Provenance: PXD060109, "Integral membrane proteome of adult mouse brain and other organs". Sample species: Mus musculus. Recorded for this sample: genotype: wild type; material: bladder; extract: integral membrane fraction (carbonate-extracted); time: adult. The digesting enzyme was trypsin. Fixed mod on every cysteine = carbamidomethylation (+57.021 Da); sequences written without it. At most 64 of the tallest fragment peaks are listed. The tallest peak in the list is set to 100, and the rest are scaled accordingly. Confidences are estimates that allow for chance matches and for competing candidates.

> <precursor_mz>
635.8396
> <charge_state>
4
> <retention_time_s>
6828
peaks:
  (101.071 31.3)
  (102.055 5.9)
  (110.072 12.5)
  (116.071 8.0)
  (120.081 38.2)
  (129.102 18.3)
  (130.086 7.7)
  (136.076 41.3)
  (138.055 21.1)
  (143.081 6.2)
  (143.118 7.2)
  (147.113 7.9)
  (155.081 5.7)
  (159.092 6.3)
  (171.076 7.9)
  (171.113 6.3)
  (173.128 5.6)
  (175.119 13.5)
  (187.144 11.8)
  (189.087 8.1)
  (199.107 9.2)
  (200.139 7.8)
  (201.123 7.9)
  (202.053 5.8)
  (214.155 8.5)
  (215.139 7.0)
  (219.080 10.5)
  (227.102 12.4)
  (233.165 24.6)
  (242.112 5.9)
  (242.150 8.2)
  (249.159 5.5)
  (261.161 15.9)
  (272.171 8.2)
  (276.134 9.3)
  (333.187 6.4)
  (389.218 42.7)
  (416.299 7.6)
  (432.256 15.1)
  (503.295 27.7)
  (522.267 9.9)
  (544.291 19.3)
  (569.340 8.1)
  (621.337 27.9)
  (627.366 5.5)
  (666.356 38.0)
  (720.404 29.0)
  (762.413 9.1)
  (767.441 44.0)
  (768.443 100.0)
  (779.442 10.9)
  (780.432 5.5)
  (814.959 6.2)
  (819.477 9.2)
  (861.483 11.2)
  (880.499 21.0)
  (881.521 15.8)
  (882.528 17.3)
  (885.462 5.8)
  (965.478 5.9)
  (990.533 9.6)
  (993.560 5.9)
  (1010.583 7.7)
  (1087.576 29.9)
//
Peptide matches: {"STATINNIKPGADYTITLYAVTGR": 0.90}
PTMs: none
Share of listed intensity explained: 22%
Cleavages seen: 9 of 23
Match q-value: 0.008
From protein: Fibronectin (Fn1, P11276)
Location: 1591-1614
Taxon: Mus musculus
Residues whose order the peaks leave open: S1-T2, A3-T15, T22-G23
Peak labels:
| m/z | ion |
|---|---|
| 136.076 | imm Y |
| 171.076 | b2-H2O |
| 175.119 | y1 |
| 189.087 | b2 |
| 242.112 | b3-H2O |
| 333.187 | y3 |
| 432.256 | y4 |
| 503.295 | y5 |
| 666.356 | y6 |
| 762.413 | y7-NH3 |
| 779.442 | y7 |
| 880.499 | y8 |
| 993.560 | y9 |